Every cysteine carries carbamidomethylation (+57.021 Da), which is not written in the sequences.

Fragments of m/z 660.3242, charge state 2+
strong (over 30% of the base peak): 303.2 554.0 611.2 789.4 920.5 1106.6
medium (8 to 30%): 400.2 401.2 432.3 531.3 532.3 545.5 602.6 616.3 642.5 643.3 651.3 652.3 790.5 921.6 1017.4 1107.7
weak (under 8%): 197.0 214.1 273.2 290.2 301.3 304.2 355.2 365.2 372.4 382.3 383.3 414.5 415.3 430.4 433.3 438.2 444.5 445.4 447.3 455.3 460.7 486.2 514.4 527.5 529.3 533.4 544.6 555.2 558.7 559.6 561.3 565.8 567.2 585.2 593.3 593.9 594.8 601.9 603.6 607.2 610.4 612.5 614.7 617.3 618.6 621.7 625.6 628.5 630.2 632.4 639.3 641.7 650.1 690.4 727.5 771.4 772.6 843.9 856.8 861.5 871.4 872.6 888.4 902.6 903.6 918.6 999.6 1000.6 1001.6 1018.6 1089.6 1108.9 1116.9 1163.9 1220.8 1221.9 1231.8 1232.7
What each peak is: 303.2 y(2), 432.3 y(3), 789.4 y(6), 920.5 y(7), 1106.6 y(8), 554.0 y(8) 2+, 611.2 y(9) 2+, 214.1 b(2), 400.2 b(3), 888.4 b(7), 1017.4 b(8), 415.3 y(3)-NH3, 383.3 b(3)-NH3, 871.4 b(7)-NH3, 531.3 b(4) or y(4), 651.3 p-H2O 2+, 652.3 p-NH3 2+, 401.2 b(3) iso1, 433.3 y(3) iso1, 790.5 y(6) iso1, 921.6 y(7) iso1, 1018.6 b(8) iso1, 1107.7 y(8) iso1
Candidate: VNWMEEVEKR
Chance of being right: 0.99
Elemental formula: C57H90N16O18S
Theoretical neutral mass: 1318.6340 Da
Share of listed intensity explained: 67%
Bond coverage: 6 of 9
From protein: Succinyl-diaminopimelate desuccinylase (HNR31_000615, A0A7W0BXB9)
Position in protein: 4-13
Taxon: Thermaerobacillus caldiproteolyticus
Measured neutral mass: 1318.634 Da

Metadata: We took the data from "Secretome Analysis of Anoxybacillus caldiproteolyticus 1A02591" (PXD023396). Source organism: Thermaerobacillus caldiproteolyticus. Peptides were produced with trypsin as the protease. The measurements used LTQ Orbitrap Elite as the mass spectrometer and CID for fragmentation. MS2 resolution: low (0.5 m/z tolerance).